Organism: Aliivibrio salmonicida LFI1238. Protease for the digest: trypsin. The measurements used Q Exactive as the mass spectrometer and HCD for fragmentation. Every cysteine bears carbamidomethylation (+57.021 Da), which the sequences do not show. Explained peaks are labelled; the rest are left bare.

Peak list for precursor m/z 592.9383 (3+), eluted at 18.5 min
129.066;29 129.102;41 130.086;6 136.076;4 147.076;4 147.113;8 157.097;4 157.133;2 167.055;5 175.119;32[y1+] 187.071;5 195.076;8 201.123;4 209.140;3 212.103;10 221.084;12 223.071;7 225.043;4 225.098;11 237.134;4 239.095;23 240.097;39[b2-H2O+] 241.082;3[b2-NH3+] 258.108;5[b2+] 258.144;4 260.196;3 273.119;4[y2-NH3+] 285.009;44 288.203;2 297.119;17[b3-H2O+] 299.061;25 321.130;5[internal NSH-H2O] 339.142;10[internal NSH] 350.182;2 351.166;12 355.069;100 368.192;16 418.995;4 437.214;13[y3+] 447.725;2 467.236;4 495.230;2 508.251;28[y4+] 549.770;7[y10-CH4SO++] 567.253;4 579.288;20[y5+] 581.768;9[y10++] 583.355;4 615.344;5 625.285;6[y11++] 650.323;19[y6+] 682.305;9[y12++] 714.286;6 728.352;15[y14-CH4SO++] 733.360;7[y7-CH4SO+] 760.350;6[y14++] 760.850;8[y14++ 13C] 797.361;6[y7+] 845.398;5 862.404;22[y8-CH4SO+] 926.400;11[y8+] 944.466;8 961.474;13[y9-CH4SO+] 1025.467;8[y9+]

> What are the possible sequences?
EQGVNSHVEM(ox)AAAFDR - firm, 99%

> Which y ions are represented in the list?
y1, y3, y4, y5, y6, y7, y8, y9, y10, y11, y12 and y14.

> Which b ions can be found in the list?
b2.

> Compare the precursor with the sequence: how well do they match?
The calculated m/z equals 592.9372; accordingly, the error equals +1.9 ppm.